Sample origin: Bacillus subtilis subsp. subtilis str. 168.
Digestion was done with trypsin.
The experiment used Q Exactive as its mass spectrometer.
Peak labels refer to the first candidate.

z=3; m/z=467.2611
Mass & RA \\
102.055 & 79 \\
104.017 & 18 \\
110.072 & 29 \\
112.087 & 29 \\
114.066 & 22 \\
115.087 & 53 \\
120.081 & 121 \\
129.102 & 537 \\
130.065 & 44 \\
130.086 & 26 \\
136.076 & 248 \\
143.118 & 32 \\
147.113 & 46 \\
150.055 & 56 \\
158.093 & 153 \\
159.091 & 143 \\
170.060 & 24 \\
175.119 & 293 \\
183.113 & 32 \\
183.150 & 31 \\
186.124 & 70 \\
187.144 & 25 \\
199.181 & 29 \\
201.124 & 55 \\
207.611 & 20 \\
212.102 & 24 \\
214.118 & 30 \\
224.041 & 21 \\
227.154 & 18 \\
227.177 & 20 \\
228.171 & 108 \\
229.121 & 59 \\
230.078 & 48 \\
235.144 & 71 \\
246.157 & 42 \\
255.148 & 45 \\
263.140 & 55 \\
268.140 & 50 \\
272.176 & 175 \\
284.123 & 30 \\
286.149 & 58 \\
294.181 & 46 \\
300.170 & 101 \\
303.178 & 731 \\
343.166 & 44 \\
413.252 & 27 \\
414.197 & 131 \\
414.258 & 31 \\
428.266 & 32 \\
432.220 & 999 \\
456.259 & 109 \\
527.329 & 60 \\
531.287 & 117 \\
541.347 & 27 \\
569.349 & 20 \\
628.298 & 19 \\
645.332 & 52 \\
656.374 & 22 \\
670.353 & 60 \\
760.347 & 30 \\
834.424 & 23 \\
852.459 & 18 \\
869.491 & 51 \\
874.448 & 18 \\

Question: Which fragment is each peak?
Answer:
432.220	y(4)
303.178	y(3)
175.119	y(1)
272.176	int(WI-CO)
158.093	y(1)-NH3
159.091	imm(W)
531.287	y(5)
228.171	b(2)
300.170	int(WI)
102.055	imm(E)
186.124	int(NV-CO)
527.329	b(4)
286.149	y(3)-NH3
645.332	y(6)
869.491	b(7)
230.078	int(DN)
246.157	y(2)
428.266	int(KWI)
214.118	int(NV)
199.181	int(IL-CO)
112.087	imm(R-NH3)
413.252	int(WIL)
541.347	int(KWIL)
207.611	y(4)-H2O++
227.177	int(IL)
628.298	y(6)-NH3
852.459	b(7)-NH3

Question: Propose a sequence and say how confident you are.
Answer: VKWILDNVEGAR (very strong, 98%)

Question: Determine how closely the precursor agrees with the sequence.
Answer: Referenced to the computed m/z of 467.2613, the error is -0.3 ppm.